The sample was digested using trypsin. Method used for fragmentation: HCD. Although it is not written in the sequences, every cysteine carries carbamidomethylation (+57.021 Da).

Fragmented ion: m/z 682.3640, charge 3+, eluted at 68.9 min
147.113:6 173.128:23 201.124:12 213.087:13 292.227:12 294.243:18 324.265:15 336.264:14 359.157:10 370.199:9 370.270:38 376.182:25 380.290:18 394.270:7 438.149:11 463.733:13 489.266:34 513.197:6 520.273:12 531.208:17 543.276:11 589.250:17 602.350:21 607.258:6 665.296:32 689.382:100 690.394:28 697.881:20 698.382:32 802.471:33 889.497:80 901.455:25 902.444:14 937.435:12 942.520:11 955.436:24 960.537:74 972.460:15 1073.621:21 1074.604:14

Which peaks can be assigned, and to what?
147.113: y1+ +K, 376.182: y3+ +ND, 489.266: y4+ +L, 602.350: y5+ +L, 689.382: y6+ +S, 802.471: y7+ +I, 889.497: y8+ +S, 960.537: y9+ +A, 1073.621: y10+ +L, 972.460: b9+, 543.276: b10++ +L, 359.157: y3-NH3+, 942.520: y9-H2O+, 955.436: b9-NH3+, 173.128: internal-SL-CO, 201.124: internal-SL, 213.087: internal-PD

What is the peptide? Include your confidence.
QESSKPDSLLASISLLNDK
Assignment confidence: 99%

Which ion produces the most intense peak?
That's y6+ at m/z 689.382, in other words the last 6 residues (SLLNDK), charge 1+.

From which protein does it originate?
Zinc finger protein 518A (ZNF518A, Q6AHZ1), residues 688 to 706.

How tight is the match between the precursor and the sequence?
The error is +0.7 ppm, given a calculated m/z of 682.3635.